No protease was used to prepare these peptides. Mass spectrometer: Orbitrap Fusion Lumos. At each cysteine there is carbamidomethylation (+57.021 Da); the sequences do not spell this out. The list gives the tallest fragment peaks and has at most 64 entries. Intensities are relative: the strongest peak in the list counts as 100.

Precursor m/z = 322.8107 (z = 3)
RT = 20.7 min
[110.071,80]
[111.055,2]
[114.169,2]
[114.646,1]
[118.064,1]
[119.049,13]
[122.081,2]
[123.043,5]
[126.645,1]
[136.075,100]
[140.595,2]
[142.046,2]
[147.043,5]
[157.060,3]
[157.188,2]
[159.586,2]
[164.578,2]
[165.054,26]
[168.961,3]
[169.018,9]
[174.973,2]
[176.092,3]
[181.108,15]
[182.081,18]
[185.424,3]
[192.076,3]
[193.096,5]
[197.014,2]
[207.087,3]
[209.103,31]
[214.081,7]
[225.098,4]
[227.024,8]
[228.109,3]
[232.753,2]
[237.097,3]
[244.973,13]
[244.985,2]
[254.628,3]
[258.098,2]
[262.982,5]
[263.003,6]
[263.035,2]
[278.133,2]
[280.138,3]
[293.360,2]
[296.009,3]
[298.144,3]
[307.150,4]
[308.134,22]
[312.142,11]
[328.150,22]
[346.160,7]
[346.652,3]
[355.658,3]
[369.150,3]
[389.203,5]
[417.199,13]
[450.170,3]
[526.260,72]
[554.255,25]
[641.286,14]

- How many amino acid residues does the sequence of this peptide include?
  Residue count: 9.

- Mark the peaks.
  182.081	y1 +Y
209.103	b2 +HA
346.160	b3 +H
417.199	b4 +A
554.255	b5 +H
641.286	b6 +S
328.150	b3-H2O
164.578	b3-H2O++
312.142	b6-H2O++
355.658	b7-H2O++
181.108	a2
389.203	a4
526.260	a5
207.087	int HS-H2O
225.098	int HS
280.138	int AHA
369.150	int HSSG
110.071	H immonium
136.075	Y immonium

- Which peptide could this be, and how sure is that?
  HAHAHSSGY
Confidence in the match: 99%
Could also be: none in contention

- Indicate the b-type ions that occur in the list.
  b2, b3, b4, b5 and b6.

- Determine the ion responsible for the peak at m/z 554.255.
  The ion observed at m/z 554.255 is b5. It represents the first 5 residues (HAHAH), charge 1+.

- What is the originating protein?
  SOSS complex subunit C (INIP, Q9NRY2, Homo sapiens), residues 74 to 82.